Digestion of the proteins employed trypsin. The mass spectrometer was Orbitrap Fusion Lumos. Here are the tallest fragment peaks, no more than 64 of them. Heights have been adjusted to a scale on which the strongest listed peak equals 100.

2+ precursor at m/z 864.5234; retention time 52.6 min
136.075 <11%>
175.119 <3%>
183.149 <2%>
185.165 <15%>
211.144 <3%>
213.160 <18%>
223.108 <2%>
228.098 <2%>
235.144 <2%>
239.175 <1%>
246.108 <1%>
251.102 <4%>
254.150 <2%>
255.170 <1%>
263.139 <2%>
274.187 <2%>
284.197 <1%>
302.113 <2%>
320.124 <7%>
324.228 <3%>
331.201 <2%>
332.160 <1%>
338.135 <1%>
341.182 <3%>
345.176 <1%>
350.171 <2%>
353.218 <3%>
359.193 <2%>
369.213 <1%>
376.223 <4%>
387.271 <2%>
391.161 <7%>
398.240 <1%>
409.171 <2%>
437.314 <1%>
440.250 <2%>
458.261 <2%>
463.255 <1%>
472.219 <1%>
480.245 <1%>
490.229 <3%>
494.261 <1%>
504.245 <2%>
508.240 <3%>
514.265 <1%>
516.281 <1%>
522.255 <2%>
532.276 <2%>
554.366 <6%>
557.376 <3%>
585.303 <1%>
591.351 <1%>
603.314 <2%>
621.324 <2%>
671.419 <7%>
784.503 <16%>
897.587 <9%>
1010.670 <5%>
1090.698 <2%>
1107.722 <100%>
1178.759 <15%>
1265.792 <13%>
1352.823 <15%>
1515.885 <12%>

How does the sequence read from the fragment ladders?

Converting the precursor at m/z 864.5234 (2+) to neutral mass gives 1727.032 Da.

The y-ion series, read from the C-terminus, with a start of 19.018 (water plus a proton):
y1 175.119: +156.101 = R
y2 274.187: +99.068 = V
y3 387.271: +113.084 = L/I
y5 557.376: +170.105 = a gap that fits A + V, or G + L/I (order open)
y6 671.419: +114.043 = N
y7 784.503: +113.084 = L/I
y8 897.587: +113.084 = L/I
y9 1010.670: +113.083 = L/I
y10 1107.722: +97.052 = P
y11 1178.759: +71.037 = A
y12 1265.792: +87.033 = S
y13 1352.823: +87.031 = S
y14 1515.885: +163.062 = Y
From the final y ion to the whole peptide (MH+): 212.15 = a gap that fits L/I + V (order open)

b ladder from the N-terminus, baseline proton = 1.007:
b2 213.160: +212.153 = a gap that fits L/I + V (order open)
b3 376.223: +163.063 = Y
b4 463.255: +87.032 = S
b6 621.324: +158.069 = a gap that fits A + S, or G + T (order open)

That gives (212.153 Da)YSSAPLLLN(170.105 Da)LVR; these steps do not settle the rest. Each L may be isoleucine.

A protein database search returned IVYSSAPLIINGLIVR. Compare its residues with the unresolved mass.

Gap 212.153 -> IV (212.152)
Gap 170.105 -> GL (170.106)
Total: 1727.035 Da calculated, 1727.032 Da from the precursor.

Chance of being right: 0.99
Peak identities: 136.075 Imm-Y; 175.119 y1; 183.149 internal-PL-CO; 185.165 a2; 211.144 internal-PL; 213.160 b2; 223.108 internal-YS-CO; 228.098 internal-SSA-H2O; 235.144 internal-VY-CO; 246.108 internal-SSA; 251.102 internal-YS; 263.139 internal-VY; 274.187 y2; 284.197 internal-GLI; 320.124 internal-YSS-H2O; 324.228 internal-PLI; 332.160 internal-VYS-H2O; 338.135 internal-YSS; 350.171 internal-VYS; 369.213 internal-SAPL; 376.223 b3; 387.271 y3; 398.240 internal-IING; 409.171 internal-YSSA; 437.314 internal-PLII; 463.255 b4; 532.276 b5-H2O; 554.366 y10 2+; 557.376 y5; 603.314 b6-H2O; 621.324 b6; 671.419 y6; 784.503 y7; 897.587 y8; 1010.670 y9; 1090.698 y10-NH3; 1107.722 y10; 1178.759 y11; 1265.792 y12; 1352.823 y13; 1515.885 y14